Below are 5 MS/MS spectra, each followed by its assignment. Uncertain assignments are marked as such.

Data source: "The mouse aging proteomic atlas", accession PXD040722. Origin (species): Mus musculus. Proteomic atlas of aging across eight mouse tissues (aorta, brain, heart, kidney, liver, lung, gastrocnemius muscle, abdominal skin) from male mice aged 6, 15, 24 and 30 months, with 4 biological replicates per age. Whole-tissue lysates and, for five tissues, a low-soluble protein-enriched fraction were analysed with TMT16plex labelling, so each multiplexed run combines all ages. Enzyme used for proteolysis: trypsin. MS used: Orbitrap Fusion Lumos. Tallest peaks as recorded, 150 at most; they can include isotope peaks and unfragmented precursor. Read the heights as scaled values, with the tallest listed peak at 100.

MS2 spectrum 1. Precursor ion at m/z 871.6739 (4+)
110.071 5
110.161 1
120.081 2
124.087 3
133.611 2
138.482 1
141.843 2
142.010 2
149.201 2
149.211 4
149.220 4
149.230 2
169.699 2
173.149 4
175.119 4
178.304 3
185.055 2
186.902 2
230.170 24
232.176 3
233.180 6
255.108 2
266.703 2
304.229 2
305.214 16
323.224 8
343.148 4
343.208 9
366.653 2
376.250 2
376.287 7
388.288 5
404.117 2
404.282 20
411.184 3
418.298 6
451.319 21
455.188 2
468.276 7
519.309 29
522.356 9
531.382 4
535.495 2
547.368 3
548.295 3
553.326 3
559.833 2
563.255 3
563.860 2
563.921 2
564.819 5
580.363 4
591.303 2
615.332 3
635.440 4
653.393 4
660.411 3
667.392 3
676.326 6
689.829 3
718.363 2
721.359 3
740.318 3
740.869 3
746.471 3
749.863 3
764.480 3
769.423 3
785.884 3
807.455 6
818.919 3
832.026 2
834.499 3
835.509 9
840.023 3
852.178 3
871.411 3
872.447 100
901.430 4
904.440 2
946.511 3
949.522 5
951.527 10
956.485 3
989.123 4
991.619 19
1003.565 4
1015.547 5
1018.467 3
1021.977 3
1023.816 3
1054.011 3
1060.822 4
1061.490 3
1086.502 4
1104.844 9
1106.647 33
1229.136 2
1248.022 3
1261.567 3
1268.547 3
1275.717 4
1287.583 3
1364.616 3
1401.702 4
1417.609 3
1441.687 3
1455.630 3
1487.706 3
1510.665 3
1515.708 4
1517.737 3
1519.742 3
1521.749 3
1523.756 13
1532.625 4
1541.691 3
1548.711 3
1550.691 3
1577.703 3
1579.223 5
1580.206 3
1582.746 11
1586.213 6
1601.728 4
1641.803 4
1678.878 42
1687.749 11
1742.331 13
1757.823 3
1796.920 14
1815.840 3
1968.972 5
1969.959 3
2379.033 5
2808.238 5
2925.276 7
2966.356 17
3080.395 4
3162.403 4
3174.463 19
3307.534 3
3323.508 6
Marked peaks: 110.071 [Imm-H], 305.214 [whole tag], 376.287 [a(1)], 404.282 [b(1)], 451.319 [y(1)], 519.309 [b(2)], 522.356 [y(2)], 563.255 [b(9)³⁺], 615.332 [b(5)²⁺], 635.440 [y(3)], 689.829 [b(6)²⁺], 721.359 [y(10)²⁺], 746.471 [y(4)-H2O], 764.480 [y(4)], 785.884 [y(11)²⁺], 835.509 [y(5)], 956.485 [y(14)²⁺], 989.123 [y(20)³⁺], 991.619 [y(6)], 1021.977 [b(12)²⁺], 1106.647 [y(7)], 1441.687 [y(10)], 1487.706 [a(7)], 1515.708 [b(7)], 1687.749 [b(9)], 1742.331 [p²⁺], 1796.920 [y(13)], 1968.972 [y(15)], 1969.959 [y(15) isotope], 3080.395 [y(21)]
Best hit: [+304.2071]-VN[+0.9840]K[+304.2071]EC[+45.9877]C[+45.9877]HGDLLEC[+45.9877]ADDRAELAK[+304.2071]
Confidence: 90%
Close rivals: none
Precursor neutral mass: 3482.666 Da

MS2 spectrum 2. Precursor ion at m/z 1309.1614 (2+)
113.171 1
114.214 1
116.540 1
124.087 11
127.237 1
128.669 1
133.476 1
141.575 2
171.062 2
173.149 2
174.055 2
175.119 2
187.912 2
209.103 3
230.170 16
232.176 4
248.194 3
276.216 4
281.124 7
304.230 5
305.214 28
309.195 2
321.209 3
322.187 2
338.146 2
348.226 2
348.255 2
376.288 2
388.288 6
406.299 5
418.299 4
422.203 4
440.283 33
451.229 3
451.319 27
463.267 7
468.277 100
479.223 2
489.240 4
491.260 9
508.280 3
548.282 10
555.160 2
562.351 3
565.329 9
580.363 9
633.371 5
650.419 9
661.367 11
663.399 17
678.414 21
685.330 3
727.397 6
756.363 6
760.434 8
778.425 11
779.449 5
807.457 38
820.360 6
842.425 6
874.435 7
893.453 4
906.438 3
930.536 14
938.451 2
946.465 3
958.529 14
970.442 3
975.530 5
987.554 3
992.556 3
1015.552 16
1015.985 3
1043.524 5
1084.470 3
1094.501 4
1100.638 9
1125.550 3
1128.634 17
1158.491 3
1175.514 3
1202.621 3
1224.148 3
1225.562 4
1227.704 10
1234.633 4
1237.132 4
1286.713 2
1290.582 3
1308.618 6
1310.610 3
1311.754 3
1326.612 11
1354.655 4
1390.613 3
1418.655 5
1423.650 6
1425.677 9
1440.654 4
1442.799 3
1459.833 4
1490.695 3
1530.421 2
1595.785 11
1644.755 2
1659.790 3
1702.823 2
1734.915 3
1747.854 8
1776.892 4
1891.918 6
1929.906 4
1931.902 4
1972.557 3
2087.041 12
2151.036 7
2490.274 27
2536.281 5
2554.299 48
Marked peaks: 305.214 [whole tag], 440.283 [a(1)], 451.319 [y(1)], 468.277 [b(1)], 562.351 [y(2)-H2O], 565.329 [b(2)], 580.363 [y(2)], 650.419 [a(3)], 663.399 [y(3)-CH4SO], 678.414 [b(3)], 727.397 [y(3)], 778.425 [y(4)-CH4SO], 807.457 [b(4)], 842.425 [y(4)], 893.453 [y(5)-CH4SO], 1158.491 [y(6)-NH3], 1175.514 [y(6)], 1225.562 [y(7)-CH4SO], 1227.704 [b(8)], 1326.612 [y(8)-CH4SO], 1390.613 [y(8)], 1442.799 [b(10)]
Best hit: [+304.2071]-YPIEHGIITNW[+31.9898]DDM[+15.9949]EK[+304.2071]
Confidence: 90%
Close rivals: none
Mods: a TMTpro tag on the N-terminus, dioxidation on W11, oxidation on M14 and a TMTpro tag on K16
Precursor neutral mass: 2616.308 Da

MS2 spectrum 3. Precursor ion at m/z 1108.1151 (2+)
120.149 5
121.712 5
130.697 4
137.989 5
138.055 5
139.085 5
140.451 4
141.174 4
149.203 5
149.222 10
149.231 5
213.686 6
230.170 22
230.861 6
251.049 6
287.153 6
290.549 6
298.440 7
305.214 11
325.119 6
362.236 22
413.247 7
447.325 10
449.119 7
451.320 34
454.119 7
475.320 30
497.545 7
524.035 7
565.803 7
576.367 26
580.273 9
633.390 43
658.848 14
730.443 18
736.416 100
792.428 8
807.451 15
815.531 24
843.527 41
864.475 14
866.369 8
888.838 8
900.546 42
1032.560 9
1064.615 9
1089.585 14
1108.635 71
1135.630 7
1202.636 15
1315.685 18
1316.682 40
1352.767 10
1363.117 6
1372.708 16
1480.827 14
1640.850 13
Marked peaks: 305.214 [whole tag], 362.236 [b(1)], 447.325 [a(2)], 451.320 [y(1)], 475.320 [b(2)], 576.367 [b(3)], 633.390 [b(4)], 730.443 [b(5)], 736.416 [y(4)], 807.451 [y(5)], 815.531 [a(6)], 843.527 [b(6)], 864.475 [y(6)], 900.546 [b(7)], 1032.560 [y(8)], 1089.585 [y(9)], 1202.636 [y(10)], 1315.685 [y(11)], 1372.708 [y(12)]
Best hit: [+304.2071]-GLTGPIGP[+15.9949]P[+15.9949]GPAGAP[+15.9949]GDK[+304.2071]
Confidence: 75%
Close rivals: none
Precursor neutral mass: 2214.216 Da

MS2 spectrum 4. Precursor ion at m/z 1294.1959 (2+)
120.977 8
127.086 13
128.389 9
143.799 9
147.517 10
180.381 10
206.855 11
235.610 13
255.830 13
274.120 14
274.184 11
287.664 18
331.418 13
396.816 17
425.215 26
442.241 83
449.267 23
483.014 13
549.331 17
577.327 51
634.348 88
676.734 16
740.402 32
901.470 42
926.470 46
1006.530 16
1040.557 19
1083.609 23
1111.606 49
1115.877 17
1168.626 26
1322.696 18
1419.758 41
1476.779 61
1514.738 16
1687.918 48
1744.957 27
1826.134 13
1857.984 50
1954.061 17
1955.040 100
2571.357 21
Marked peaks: 425.215 [y(4)-NH3], 442.241 [y(4)], 449.267 [b(2)], 549.331 [a(3)], 577.327 [b(3)], 634.348 [b(4)], 740.402 [y(7)], 901.470 [b(7)], 926.470 [y(9)], 1083.609 [a(9)], 1111.606 [b(9)], 1168.626 [b(10)], 1322.696 [y(13)], 1419.758 [y(14)], 1476.779 [y(15)]
Best hit: [+304.2071]-GSQGPP[+15.9949]GPIGPP[+15.9949]GLIGEQGIP[+15.9949]GPR
Confidence: 35%
Close rivals: none
Precursor neutral mass: 2586.377 Da

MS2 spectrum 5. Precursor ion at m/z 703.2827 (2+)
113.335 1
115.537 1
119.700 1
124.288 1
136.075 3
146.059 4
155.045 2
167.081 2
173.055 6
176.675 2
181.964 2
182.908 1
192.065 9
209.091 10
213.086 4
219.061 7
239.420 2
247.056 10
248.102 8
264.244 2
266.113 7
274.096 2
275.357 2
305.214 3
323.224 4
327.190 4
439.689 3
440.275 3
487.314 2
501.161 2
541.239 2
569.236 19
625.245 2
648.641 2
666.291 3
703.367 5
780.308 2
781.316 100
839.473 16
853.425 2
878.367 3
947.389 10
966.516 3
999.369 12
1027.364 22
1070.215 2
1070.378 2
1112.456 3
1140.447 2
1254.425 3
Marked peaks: 209.091 [y(1)], 213.086 [internal-PD], 219.061 [internal-C[+45.9877]P-CO], 247.056 [internal-C[+45.9877]P], 248.102 [y(2)-H2O], 266.113 [y(2)], 305.214 [whole tag], 541.239 [a(2)], 569.236 [b(2)], 625.245 [y(5)], 666.291 [b(3)], 781.316 [b(4)], 878.367 [b(5)], 999.369 [a(6)], 1027.364 [b(6)], 1112.456 [a(7)], 1140.447 [b(7)]
Best hit: [+304.2071]-DC[+45.9877]PDPC[+45.9877]IGW[+3.9949]
Confidence: 40%
Close rivals: none
Precursor neutral mass: 1404.551 Da